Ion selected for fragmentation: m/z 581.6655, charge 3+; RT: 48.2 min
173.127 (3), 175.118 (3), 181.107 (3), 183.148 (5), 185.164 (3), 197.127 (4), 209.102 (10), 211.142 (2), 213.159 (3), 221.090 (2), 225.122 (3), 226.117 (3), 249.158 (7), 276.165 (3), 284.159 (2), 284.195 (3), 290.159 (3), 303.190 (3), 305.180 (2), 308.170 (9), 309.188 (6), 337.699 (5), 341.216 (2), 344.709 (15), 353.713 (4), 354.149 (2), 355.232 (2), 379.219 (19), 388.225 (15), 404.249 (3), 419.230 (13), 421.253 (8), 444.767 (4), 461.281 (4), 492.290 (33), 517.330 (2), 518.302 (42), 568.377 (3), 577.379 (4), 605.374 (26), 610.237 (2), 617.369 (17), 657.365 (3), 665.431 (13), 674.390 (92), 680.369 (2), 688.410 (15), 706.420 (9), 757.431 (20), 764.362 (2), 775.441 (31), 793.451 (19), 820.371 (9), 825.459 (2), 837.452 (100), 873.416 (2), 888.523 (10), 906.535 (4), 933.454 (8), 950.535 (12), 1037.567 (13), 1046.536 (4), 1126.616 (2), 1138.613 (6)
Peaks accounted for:
* 175.12 = y1
* 276.17 = y2
* 461.28 = y3
* 518.30 = y4
* 617.37 = y5
* 309.19 = y5++
* 674.39 = y6
* 337.70 = y6++
* 837.45 = y7
* 419.23 = y7++
* 950.54 = y8
* 1037.57 = y9
* 1138.61 = y10
* 209.10 = b2
* 308.17 = b3
* 421.25 = b4
* 492.29 = b5
* 605.37 = b6
* 303.19 = b6++
* 706.42 = b7
* 353.71 = b7++
* 793.45 = b8
* 906.54 = b9
* 1126.62 = b11
* 657.37 = y6-NH3
* 290.16 = b3-H2O
* 688.41 = b7-H2O
* 344.71 = b7-H2O++
* 775.44 = b8-H2O
* 388.23 = b8-H2O++
* 888.52 = b9-H2O
* 444.77 = b9-H2O++
* 181.11 = a2
* 577.38 = a6
* 185.16 = internal VI-CO
* 213.16 = internal VI
* 221.09 = internal YG
* 284.20 = internal AVI
* 355.23 = internal AVIA
Shortlist:
#1 HAVIALTSIYGVGK(cam)TR (confidence 0.90)
PTMs: carbamidomethylation on K14
Mass error: -5.3 ppm
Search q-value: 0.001
Precursor neutral mass: 1741.975 Da

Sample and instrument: Cleaved with trypsin. Instrument used: Orbitrap Fusion Lumos. Fragmentation used: HCD.